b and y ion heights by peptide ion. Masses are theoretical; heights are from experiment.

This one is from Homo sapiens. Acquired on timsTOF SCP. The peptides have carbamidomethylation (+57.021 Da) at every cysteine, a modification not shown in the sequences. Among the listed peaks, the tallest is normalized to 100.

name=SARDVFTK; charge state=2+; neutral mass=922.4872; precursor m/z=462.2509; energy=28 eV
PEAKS
248.16 57 y2, 315.18 48 b3, 395.23 47 y3, 430.20 68 b4, 494.30 38 y4, 529.27 65 b5,
609.32 37 y5, 676.34 100 b6, 777.39 30 b7, 836.46 35 y7

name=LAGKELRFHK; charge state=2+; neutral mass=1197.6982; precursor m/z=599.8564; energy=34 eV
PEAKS
242.15 66 b3, 284.17 100 y2, 499.29 60 b5, 829.47 23 y6, 915.54 50 b8, 957.56 37 y7,
1014.58 58 y8, 1052.60 59 b9, 1085.62 75 y9

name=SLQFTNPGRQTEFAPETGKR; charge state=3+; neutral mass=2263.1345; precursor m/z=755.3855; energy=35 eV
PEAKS
329.18 54 b3, 379.71 62 y7^2+, 453.25 73 y8^2+, 687.38 34 y6, 787.41 88 y14^2+, 894.95 54 y16^2+,
905.48 34 y8, 968.49 40 y17^2+, 1032.52 100 y18^2+

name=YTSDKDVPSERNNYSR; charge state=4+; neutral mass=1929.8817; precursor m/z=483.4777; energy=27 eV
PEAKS
262.15 58 y2, 355.65 67 b6^2+, 405.20 47 y6^2+, 425.21 19 y3, 469.73 47 y7^2+, 513.24 48 y8^2+,
561.75 70 b10^2+, 561.77 100 y9^2+, 611.30 46 y10^2+, 653.30 24 y5, 668.82 33 y11^2+, 710.30 29 b6,
732.86 31 y12^2+, 833.89 36 y14^2+

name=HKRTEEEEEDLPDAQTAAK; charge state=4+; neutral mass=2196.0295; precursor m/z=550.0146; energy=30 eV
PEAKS
289.19 28 y3, 390.23 23 y4, 391.20 24 b6^2+, 401.21 100 y8^2+, 455.72 34 b7^2+, 518.29 33 y5,
520.24 93 b8^2+, 584.77 14 b9^2+, 589.33 24 y6, 642.28 68 b10^2+, 652.35 9 b5, 698.82 27 b11^2+,
704.36 79 y7, 773.35 18 y14^2+, 781.40 5 b6, 801.41 54 y8, 804.86 24 b13^2+, 904.41 10 b15^2+,
910.44 7 b7, 914.49 15 y9, 1283.55 18 b10

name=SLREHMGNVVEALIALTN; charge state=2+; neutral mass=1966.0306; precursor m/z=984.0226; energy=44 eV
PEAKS
234.11 79 y2, 347.19 100 y3, 357.22 53 b3, 418.23 42 y4, 531.31 48 y5, 623.33 61 b5,
644.40 34 y6, 754.37 49 b6, 811.39 40 b7, 844.48 9 y8, 1024.50 9 b9, 1123.57 59 b10,
1252.61 46 b11

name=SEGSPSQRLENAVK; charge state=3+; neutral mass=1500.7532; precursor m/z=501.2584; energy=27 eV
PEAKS
361.14 56 b4, 431.26 47 y4, 458.19 73 b5, 522.79 59 y9^2+, 560.30 53 y5, 571.32 72 y10^2+,
614.84 35 y11^2+, 643.35 100 y12^2+, 678.33 60 b13^2+, 707.87 94 y13^2+, 1071.51 38 b10

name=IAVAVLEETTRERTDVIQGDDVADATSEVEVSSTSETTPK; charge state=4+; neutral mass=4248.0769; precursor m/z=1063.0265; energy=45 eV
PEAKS
345.21 87 y3, 575.30 74 y5, 662.34 52 y6, 734.91 100 b13^2+, 763.38 67 y7, 850.42 98 y8,
892.48 83 b16^2+, 937.45 46 y9, 949.02 90 b17^2+, 969.46 22 y19^2+, 1013.05 62 b18^2+, 1036.52 76 y10,
1041.56 57 b19^2+, 1165.56 46 y11

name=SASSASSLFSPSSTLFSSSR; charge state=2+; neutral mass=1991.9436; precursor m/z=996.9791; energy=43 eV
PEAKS
349.18 75 y3, 436.22 60 y4, 491.21 43 b6, 578.24 35 b7, 583.28 34 y5, 691.33 42 b8,
696.37 60 y6, 797.42 66 y7, 838.39 64 b9, 884.45 63 y8, 925.43 16 b10, 971.48 59 y9,
1068.53 27 y10, 1155.56 100 y11, 1302.63 42 y12

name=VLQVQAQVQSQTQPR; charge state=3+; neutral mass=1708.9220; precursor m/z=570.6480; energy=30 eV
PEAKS
400.23 72 y3, 440.29 45 b4, 501.28 79 y4, 568.35 34 b5, 629.34 49 y5, 716.37 100 y6,
767.44 18 b7, 844.43 38 y7

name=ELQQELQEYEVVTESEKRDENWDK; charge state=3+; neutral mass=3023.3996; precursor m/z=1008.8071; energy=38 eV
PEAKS
243.13 100 b2, 371.19 66 b3, 610.29 37 y9^2+, 628.29 70 b5, 741.38 83 b6, 818.38 59 y13^2+,
869.44 67 b7, 1078.49 92 y17^2+, 1199.06 57 y19^2+, 1263.59 41 y20^2+

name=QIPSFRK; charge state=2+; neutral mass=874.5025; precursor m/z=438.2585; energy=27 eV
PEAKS
303.21 21 y2, 339.20 17 b3, 450.28 23 y3, 537.31 42 y4, 634.37 100 y5, 747.45 15 y6